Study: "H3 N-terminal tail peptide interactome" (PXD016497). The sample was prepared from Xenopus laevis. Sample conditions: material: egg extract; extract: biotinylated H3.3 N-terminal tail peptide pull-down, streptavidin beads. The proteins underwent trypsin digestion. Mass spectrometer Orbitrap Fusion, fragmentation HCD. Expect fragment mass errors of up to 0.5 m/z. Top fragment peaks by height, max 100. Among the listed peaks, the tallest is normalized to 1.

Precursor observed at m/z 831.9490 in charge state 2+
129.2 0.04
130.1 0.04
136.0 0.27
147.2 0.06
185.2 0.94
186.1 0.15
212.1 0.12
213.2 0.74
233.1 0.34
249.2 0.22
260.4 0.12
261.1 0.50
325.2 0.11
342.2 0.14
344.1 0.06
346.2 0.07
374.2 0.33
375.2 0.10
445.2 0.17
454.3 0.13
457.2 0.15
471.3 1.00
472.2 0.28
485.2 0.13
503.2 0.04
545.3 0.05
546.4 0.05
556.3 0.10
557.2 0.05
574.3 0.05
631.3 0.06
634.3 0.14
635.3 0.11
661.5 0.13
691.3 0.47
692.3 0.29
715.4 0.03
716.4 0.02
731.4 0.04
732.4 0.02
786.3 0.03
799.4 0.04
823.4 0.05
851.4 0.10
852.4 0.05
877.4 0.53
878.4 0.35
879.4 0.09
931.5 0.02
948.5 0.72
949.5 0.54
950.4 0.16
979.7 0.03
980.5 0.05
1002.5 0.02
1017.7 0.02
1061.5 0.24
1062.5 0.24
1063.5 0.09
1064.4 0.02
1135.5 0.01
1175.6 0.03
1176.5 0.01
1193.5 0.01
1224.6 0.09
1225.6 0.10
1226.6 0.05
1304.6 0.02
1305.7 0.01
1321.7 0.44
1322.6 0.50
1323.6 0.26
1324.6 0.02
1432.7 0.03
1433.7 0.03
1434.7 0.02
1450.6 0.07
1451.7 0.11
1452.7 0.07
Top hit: LVEPYIAWGYPNLK
Est. probability: 99%
Close rivals: none
Calculated mass: 1661.8817 Da
Precursor mass error: +1.0 ppm
Share of listed intensity explained: 62%
Bond coverage: 11 of 13
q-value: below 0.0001
Measured neutral mass: 1661.883 Da
Explained peaks: y_4 471.3 | a_2 185.2 | b_2 213.2 | y_8 948.5 | y_8 13C 949.5 | y_7 877.4 | y_6 691.3 | y_11 1321.7 | y_7 13C 878.4 | y_3 374.2 | y_4 13C 472.2 | imm(Y) 136.0 | y_9 1061.5 | b_3 342.2 | y_5 634.3 | y_11++ 661.5 | y_4-NH3 454.3 | b_3-NH3 325.2 | y_3 13C 375.2 | y_10 1224.6 | y_12 1450.6 | y_1 147.2 | a_5 574.3 | y_1-H2O 129.2 | b_7 786.3 | y_12-H2O 1432.7 | b_10-NH3 1175.6 | b_6 715.4 | y_8-NH3 931.5 | y_11-NH3 1304.6 | b_10-NH3 13C 1176.5 | y_11-NH3 13C 1305.7